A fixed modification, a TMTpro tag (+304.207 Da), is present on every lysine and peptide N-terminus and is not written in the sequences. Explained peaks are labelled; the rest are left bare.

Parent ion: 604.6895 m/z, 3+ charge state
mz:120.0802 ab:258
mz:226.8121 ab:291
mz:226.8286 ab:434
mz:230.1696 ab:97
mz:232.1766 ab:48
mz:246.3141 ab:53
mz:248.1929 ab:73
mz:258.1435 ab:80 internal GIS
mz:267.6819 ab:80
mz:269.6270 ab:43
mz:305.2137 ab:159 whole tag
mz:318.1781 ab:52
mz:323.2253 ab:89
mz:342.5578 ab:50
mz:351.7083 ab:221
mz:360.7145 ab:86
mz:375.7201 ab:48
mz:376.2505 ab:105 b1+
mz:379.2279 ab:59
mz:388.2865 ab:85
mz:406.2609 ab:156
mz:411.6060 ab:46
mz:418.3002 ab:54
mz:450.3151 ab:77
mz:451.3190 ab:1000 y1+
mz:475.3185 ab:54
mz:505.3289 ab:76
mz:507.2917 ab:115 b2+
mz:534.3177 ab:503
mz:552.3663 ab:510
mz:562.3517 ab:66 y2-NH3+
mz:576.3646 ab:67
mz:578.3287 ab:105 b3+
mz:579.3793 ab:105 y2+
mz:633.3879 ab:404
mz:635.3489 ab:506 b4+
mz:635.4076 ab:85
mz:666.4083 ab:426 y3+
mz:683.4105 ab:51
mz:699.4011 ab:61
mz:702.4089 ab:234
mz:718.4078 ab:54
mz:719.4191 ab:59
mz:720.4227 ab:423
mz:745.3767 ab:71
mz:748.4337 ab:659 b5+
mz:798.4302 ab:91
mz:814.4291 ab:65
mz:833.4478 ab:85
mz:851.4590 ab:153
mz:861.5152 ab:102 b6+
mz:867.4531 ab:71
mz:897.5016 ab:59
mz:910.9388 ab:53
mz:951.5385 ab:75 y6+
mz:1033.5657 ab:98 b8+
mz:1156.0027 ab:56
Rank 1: AMAGLIDGISQK
P(correct): 0.99
Calculated monoisotopic mass: 1811.0472 Da; Precursor mass error: -0.3 ppm; Intensity explained: 39%; Backbone bonds with an ion: 10 of 11; Neutral mass: 1811.047 Da; Residues the ladder does not order: D7-G8
Likely co-fragmented peptide: TQVSM(ox)FDMTK, charge 3, m/z 604.66; its peaks: b2+ 534.3177, y2+ 552.3663, b3+ 633.3879, y3+ 683.4105, b4+ 720.4227, y4+ 798.4302, b5+ 867.4531

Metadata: Digested with trypsin. Data were collected on Orbitrap Fusion Lumos.